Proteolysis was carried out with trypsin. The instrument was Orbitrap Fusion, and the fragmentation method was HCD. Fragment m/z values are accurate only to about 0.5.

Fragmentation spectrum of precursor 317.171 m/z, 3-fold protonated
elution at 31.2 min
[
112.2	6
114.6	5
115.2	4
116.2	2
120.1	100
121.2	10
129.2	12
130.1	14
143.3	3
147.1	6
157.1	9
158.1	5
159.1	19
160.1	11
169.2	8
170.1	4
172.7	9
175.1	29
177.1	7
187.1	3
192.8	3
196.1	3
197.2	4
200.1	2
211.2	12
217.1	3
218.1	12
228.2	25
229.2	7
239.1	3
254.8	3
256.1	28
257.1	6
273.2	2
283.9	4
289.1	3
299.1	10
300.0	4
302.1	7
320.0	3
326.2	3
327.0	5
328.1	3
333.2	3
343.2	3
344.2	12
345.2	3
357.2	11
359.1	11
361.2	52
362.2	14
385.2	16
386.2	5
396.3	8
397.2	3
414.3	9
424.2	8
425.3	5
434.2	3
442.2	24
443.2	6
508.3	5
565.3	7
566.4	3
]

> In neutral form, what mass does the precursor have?
The calculation (m/z − 1.00728) × 3 returns 948.491 Da.

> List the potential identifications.
RVEGFWR - confident, 99%

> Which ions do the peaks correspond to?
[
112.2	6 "unassigned"
114.6	5 "unassigned"
115.2	4 "unassigned"
116.2	2 "unassigned"
120.1	100 "immonium F"
121.2	10 "unassigned"
129.2	12 "unassigned"
130.1	14 "unassigned"
143.3	3 "unassigned"
147.1	6 "unassigned"
157.1	9 "y1-H2O"
158.1	5 "unassigned"
159.1	19 "immonium W"
160.1	11 "unassigned"
169.2	8 "unassigned"
170.1	4 "unassigned"
172.7	9 "unassigned"
175.1	29 "y1"
177.1	7 "unassigned"
187.1	3 "unassigned"
192.8	3 "unassigned"
196.1	3 "unassigned"
197.2	4 "unassigned"
200.1	2 "unassigned"
211.2	12 "unassigned"
217.1	3 "unassigned"
218.1	12 "unassigned"
228.2	25 "a2"
229.2	7 "unassigned"
239.1	3 "b2-NH3"
254.8	3 "unassigned"
256.1	28 "b2"
257.1	6 "unassigned"
273.2	2 "unassigned"
283.9	4 "unassigned"
289.1	3 "unassigned"
299.1	10 "unassigned"
300.0	4 "unassigned"
302.1	7 "unassigned"
320.0	3 "unassigned"
326.2	3 "unassigned"
327.0	5 "unassigned"
328.1	3 "unassigned"
333.2	3 "unassigned"
343.2	3 "y2-H2O"
344.2	12 "y2-NH3"
345.2	3 "unassigned"
357.2	11 "a3"
359.1	11 "unassigned"
361.2	52 "y2"
362.2	14 "y2 13C"
385.2	16 "b3"
386.2	5 "b3 13C"
396.3	8 "unassigned"
397.2	3 "unassigned"
414.3	9 "unassigned"
424.2	8 "unassigned"
425.3	5 "unassigned"
434.2	3 "unassigned"
442.2	24 "b4"
443.2	6 "b4 13C"
508.3	5 "unassigned"
565.3	7 "y4"
566.4	3 "unassigned"
]

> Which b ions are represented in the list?
b2, b3 and b4.

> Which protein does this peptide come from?
Probable phosphoketolase (KEC54_03115, A0AAX3WKR8), residues 311 to 317 (other genes whose proteins hold it: 2).

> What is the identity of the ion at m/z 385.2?
The peak at m/z 385.2 belongs to b3, i.e. the first 3 residues (RVE), charge 1+.